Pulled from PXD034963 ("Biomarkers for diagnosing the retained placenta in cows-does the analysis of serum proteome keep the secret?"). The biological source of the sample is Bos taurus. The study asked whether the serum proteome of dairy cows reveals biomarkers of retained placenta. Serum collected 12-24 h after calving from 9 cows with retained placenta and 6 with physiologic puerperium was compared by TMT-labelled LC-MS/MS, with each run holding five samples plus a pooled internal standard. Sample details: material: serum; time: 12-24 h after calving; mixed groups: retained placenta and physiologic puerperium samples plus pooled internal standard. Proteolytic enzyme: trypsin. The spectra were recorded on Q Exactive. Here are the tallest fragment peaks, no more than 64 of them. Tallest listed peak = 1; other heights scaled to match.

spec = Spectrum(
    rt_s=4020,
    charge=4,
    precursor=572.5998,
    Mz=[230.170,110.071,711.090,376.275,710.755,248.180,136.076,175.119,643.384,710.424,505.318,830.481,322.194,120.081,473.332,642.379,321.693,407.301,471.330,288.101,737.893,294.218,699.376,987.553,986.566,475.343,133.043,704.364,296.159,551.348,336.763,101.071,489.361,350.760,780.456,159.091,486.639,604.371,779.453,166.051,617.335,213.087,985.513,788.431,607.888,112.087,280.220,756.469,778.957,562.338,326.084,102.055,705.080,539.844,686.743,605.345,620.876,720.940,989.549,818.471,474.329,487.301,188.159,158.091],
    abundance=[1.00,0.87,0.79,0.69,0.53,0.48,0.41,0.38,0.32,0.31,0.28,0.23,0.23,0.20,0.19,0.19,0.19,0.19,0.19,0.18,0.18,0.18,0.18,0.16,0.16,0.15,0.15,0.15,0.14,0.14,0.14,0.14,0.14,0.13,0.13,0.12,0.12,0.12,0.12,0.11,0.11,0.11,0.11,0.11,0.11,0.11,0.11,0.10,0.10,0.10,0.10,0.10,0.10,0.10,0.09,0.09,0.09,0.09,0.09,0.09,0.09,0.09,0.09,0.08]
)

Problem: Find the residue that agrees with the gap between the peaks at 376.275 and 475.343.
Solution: They sit 99.068 apart, and that matches valine (V) (residue mass 99.068).

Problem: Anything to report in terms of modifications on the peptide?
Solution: Yes, the following: a TMT 6/10/11-plex tag on the N-terminus, a TMT 6/10/11-plex tag on K1, carbamidomethylation on C5 and a TMT 6/10/11-plex tag on K13.

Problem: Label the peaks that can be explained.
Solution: 376.275: y1 +K(tmt), 475.343: y2 +V, 830.481: y5 +PEE, 737.893: y10 2+, 294.218: b1 2+ +(tmt)-K(tmt), 350.760: b2 2+ +L, 407.301: b3 2+ +L, 471.330: b4 2+ +Q, 551.348: b5 2+ +C(cam), 607.888: b6 2+ +L, 486.639: b8 3+ +SR, 720.940: b8-NH3 2+, 101.071: immonium Q, 102.055: immonium E, 112.087: immonium R-NH3, 133.043: immonium C(cam), 230.170: cleaved tag

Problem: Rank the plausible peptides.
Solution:
- (tmt)-K(tmt)LLQC(cam)LSRPEEVK(tmt): 99%